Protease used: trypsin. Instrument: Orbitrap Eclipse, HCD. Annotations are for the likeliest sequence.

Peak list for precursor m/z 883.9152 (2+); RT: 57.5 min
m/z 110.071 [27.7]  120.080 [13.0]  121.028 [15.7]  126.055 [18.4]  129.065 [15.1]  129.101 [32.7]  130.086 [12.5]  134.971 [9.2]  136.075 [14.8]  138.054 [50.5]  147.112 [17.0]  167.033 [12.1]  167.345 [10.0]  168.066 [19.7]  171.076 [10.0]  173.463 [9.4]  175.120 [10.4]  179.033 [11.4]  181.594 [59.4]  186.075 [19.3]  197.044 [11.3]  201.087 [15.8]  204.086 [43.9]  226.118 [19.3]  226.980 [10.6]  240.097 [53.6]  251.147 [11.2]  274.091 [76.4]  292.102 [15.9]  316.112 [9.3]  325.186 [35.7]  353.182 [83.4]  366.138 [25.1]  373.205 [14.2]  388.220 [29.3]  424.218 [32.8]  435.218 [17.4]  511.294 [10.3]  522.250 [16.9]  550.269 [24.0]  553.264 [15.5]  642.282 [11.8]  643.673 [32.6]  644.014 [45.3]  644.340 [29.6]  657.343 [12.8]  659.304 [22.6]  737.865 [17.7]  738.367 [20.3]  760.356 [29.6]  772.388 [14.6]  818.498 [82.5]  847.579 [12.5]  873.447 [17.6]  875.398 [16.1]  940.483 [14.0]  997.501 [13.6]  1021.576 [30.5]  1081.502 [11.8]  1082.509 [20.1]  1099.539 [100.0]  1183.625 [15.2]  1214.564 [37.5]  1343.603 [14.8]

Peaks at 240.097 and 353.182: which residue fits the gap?
The step is 113.085; leucine or isoleucine (L/I) has residue mass 113.084 and matches it.

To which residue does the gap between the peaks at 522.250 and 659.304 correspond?
A gap of 137.054 fits histidine (H), residue mass 137.059.

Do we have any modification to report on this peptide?
Yes, the following: cyclisation to pyroglutamate on the N-terminus.

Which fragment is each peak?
{"H immonium": 110.071, "y1-H2O": 129.101, "y1-NH3": 130.086, "y1": 147.112, "b2": 240.097, "int. AED": 316.112, "a3": 325.186, "b3": 353.182, "b4": 424.218, "y4": 435.218, "y5": 522.250, "y10 2+": 550.269, "b5": 553.264, "y6-NH3": 642.282, "y6": 659.304, "y7": 760.356, "y8": 873.447, "p-NH3 2+": 875.398, "y10-NH3": 1082.509, "y10": 1099.539, "y11": 1214.564, "y12": 1343.603}

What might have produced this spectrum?
[-17.0265]-QQIAEDPELTHSSSNK - 99%